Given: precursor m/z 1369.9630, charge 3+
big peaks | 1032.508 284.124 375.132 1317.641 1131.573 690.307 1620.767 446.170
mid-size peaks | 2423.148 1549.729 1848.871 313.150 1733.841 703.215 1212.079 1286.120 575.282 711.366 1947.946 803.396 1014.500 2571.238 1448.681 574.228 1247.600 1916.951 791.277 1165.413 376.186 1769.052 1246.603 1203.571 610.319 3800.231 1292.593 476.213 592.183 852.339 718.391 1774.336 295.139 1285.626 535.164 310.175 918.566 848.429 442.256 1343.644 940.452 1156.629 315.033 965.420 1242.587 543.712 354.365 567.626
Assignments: 310.18 y2, 610.32 y6, 711.37 y7, 848.43 y8, 1032.51 y10, 1131.57 y11, 1246.60 y12, 1317.64 y13, 1448.68 y14, 1549.73 y15, 1620.77 y16, 1733.84 y17, 1848.87 y18, 1947.95 y19, 2423.15 y23, 1212.08 y23(2+), 375.13 b3, 446.17 b4, 574.23 b5, 791.28 b7, 1165.41 b10, 1014.50 y10-18, 1203.57 y23-17(2+), 295.14 PSQ-18 internal, 313.15 PSQ internal, 376.19 DLF internal, 476.21 PSQY internal, 535.16 C[Carbamidomethyl]C[Carbamidomethyl]VD internal, 575.28 PSQYV internal, 690.31 PSQYVD internal, 1247.60 y12+i
Suggested sequence: DC[Carbamidomethyl]VAQGC[Carbamidomethyl]C[Carbamidomethyl]VDLFLFPSQYVDLATMADVPSHTGGSVYK - 0.99
Elemental formula: C179H271N45O58S4; Intensity explained: 70%; Bonds covered: 20 of 36; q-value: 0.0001; From protein: SEC24 homolog D, COPII coat complex component (SEC24D, A0A671YUA6); Residues: 723-759; Observed mass: 4106.867 Da; Residues the ladder does not order: D1-V3, G6-C7, C8-D10, L11-F14, P15-Y18, P28-S29, G32-V35, Y36-K37

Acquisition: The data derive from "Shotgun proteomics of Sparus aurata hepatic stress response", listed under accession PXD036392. Source species: Sparus aurata. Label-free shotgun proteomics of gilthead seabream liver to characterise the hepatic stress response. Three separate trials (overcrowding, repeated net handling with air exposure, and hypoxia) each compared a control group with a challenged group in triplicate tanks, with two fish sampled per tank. Sample conditions: material: liver; trial: net handling; time: 45 days. The protease here was trypsin. Instrument | Q Exactive.